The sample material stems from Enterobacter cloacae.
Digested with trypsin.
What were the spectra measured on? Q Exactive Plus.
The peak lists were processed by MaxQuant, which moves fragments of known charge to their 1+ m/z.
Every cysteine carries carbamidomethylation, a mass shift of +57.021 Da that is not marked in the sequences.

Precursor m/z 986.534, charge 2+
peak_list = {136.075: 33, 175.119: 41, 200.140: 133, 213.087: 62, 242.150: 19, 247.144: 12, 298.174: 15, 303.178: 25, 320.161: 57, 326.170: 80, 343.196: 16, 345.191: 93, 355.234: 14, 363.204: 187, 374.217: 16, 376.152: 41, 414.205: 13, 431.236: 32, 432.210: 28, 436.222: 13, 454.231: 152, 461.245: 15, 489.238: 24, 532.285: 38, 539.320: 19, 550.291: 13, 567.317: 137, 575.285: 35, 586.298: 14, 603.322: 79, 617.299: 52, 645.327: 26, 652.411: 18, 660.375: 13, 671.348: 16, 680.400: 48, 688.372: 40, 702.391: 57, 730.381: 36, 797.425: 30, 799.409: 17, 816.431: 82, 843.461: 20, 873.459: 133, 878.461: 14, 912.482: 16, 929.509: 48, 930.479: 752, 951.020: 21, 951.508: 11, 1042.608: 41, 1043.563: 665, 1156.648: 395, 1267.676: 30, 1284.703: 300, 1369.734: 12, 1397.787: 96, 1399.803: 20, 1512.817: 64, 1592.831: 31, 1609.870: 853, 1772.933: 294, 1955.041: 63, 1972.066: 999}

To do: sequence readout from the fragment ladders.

The 2+ precursor ion, m/z 986.534, has neutral mass 1971.053 Da.

y series, read from the C-terminus, starting from water plus a proton (19.018):
y1 175.119: +156.101 = R
y ion 303.178: +128.059 = a gap that could be Q, or A + G
y ion 374.217: +71.039 = A
y ion 431.236: +57.019 = G
y ion 532.285: +101.049 = T
y ion 603.322: +71.037 = A
y ion 702.391: +99.069 = V
y ion 873.459: +171.068 = a gap that could be G + N
y ion 930.479: +57.020 = G
y ion 1043.563: +113.084 = L/I
y ion 1284.703: +241.140 = a gap that could be L/I + Q
y ion 1397.787: +113.084 = L/I
y ion 1512.817: +115.030 = D
y ion 1609.870: +97.053 = P
y ion 1772.933: +163.063 = Y
From the last y ion to the whole peptide (MH+): 199.13 = a gap that could be A + K

Take a proton (1.007) as the start and read the b series from the N-terminus:
b2 200.140: +199.133 = a gap that could be A + K
b3 363.204: +163.064 = Y
b5 575.285: +212.081 = a gap that could be D + P
b6 688.372: +113.087 = L/I
b7 816.431: +128.059 = Q
b8 929.509: +113.078 = L/I
b9 1042.608: +113.099 = L/I
b ion 1156.648: +114.040 = perhaps N, or G + G

Given the precursor mass, the b ion at 1156.648 and the y ion at 873.459 break bonds that are 57.04 apart: G
Given the precursor mass, the b ion at 1156.648 and the y ion at 702.391 break bonds that are 114.03 apart: N

Reading, N- to C-terminus: [gap 199.133]YPDLQLLGGNVATGA[gap 128.059]R (unresolved stretches are given as masses). L is written for L/I.

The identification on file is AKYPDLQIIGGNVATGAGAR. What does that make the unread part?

199.133 = AK (calculated 199.132)
128.059 = GA (calculated 128.059)
Calculated mass 1971.054 Da; observed 1971.053 Da.

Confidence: firm
Labelled peaks:
- p, 1972.066
- y17, 1609.870
- y11, 930.479
- y12, 1043.563
- b11, 1156.648
- y14, 1284.703
- y18, 1772.933
- b3, 363.204
- int PDLQ, 454.231
- int PDLQI, 567.317
- b2, 200.140
- y10, 873.459
- y15, 1397.787
- b3-H2O, 345.191
- b7, 816.431
- int PDL, 326.170
- y7, 603.322
- y16, 1512.817
- int PD, 213.087
- y8, 702.391
- int PDLQII, 680.400
- b8, 929.509
- y1, 175.119
- b9, 1042.608
- int YPD, 376.152
- b6, 688.372
- y6, 532.285
- b5, 575.285
- immonium Y, 136.075
- y5, 431.236
- y17-NH3, 1592.831
- y14-NH3, 1267.676
- y3, 303.178
- int YPDL, 489.238
- y19(2+), 951.020
- int LQ, 242.150
- b7-NH3, 799.409
- b8-NH3, 912.482
- b6-NH3, 671.348
- y4, 374.217
- int LQI, 355.234
- y7-NH3, 586.298
- y18-NH3(2+), 878.461
- a6, 660.375
- y5-NH3, 414.205